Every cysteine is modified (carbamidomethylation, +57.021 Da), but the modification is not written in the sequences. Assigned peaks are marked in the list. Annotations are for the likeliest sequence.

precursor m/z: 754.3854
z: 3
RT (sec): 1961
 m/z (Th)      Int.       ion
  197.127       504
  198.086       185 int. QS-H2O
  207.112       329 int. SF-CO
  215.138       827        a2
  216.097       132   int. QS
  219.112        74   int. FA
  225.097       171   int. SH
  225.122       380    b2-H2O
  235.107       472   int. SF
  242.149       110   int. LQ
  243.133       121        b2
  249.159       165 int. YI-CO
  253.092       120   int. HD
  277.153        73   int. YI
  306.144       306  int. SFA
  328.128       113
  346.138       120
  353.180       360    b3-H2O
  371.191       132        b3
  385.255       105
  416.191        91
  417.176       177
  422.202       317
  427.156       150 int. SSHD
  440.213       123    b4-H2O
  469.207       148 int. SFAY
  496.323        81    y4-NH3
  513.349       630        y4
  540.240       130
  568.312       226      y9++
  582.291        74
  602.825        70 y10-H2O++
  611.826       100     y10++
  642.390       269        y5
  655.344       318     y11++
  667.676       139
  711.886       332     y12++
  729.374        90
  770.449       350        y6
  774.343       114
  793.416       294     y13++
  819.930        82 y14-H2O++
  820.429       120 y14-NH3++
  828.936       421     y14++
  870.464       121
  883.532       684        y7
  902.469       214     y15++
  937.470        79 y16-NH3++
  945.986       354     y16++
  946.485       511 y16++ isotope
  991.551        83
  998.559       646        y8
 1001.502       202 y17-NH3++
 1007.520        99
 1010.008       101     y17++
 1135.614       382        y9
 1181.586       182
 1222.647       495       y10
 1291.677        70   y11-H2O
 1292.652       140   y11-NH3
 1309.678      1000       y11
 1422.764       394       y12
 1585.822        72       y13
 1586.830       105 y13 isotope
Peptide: ELQSFAYISSHDLQEPLRK [confident, 99%]
Modified residues: none
Elemental formula: C101H157N27O32
Theoretical neutral mass: 2260.1488 Da
Precursor mass error: -6.4 ppm
Cleavages seen: 14 of 18
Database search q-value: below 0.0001

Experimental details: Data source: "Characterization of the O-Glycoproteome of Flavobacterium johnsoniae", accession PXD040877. Organism: Flavobacterium johnsoniae UW101. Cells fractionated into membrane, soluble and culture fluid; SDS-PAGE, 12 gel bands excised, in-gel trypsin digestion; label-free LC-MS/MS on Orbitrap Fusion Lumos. The sample: strain: UW101; material: soluble fraction; extract: SDS-PAGE gel bands, trypsin digest. Digestion was done with trypsin. Tandem mass spectra were obtained on Orbitrap Fusion Lumos.